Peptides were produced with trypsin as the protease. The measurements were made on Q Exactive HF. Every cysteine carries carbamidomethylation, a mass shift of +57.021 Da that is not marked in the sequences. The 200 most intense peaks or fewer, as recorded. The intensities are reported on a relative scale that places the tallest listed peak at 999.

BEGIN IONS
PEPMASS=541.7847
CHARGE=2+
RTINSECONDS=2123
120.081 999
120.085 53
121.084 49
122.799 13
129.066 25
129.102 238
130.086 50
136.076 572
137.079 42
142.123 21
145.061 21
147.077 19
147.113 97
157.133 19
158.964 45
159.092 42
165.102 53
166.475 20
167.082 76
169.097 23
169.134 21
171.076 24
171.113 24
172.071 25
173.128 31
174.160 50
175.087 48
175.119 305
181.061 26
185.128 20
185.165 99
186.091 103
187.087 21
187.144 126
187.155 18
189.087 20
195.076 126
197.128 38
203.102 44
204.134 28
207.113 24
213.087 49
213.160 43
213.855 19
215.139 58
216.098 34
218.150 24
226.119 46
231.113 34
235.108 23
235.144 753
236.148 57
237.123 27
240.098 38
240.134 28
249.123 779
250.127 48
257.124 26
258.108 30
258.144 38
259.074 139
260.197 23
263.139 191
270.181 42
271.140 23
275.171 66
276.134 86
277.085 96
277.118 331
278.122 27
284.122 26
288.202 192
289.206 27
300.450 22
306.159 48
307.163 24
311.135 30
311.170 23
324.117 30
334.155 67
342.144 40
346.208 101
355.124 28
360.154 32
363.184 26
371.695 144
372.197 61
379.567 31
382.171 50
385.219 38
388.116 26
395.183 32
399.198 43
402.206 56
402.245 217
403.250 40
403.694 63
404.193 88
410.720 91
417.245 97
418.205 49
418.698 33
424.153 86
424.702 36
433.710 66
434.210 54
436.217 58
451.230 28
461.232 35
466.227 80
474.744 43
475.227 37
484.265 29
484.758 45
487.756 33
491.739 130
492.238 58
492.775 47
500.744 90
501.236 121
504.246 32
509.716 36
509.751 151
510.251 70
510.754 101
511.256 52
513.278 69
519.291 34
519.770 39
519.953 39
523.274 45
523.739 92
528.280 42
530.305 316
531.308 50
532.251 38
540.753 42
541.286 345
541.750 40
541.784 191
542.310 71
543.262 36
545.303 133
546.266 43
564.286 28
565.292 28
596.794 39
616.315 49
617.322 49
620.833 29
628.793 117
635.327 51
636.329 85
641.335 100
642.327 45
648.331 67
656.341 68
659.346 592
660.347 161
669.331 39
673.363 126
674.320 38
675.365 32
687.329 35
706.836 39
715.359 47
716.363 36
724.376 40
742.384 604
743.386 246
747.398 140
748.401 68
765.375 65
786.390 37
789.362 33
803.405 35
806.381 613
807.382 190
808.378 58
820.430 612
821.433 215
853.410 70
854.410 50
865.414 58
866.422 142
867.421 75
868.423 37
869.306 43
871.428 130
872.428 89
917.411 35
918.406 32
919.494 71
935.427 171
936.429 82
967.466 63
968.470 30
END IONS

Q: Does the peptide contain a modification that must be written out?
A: None to report.

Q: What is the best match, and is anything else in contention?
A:
  YVFQQAAQK | 99%

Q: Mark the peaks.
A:
m/z 120.081: F immonium
m/z 235.144: a2
m/z 820.430: y7
m/z 136.076: Y immonium
m/z 129.102: y1-H2O
m/z 821.433: y7 iso1
m/z 541.784: p++
m/z 263.139: b2
m/z 545.303: y5
m/z 673.363: y6
m/z 346.208: y3
m/z 417.245: y4
m/z 147.113: y1
m/z 410.720: y7++
m/z 404.193: FQQ internal
m/z 919.494: y8
m/z 656.341: y6-NH3
m/z 275.171: y2
m/z 236.148: a2 iso1
m/z 402.206: y7-NH3++
m/z 130.086: y1-NH3
m/z 121.084: F immonium iso1
m/z 399.198: QQAA internal
m/z 137.079: Y immonium iso1
m/z 528.280: y5-NH3
m/z 258.144: y2-NH3
m/z 475.227: FQQA internal
m/z 803.405: y7-NH3
m/z 271.140: QAA internal
Probably mixed in: FEM[Oxidation]EQNLR/2 at m/z 541.75, with y1 175.119, b2 277.118, y2 288.202, y3 402.245, b3 424.153, y4 530.305, y5 659.346, y6 806.381, y7 935.427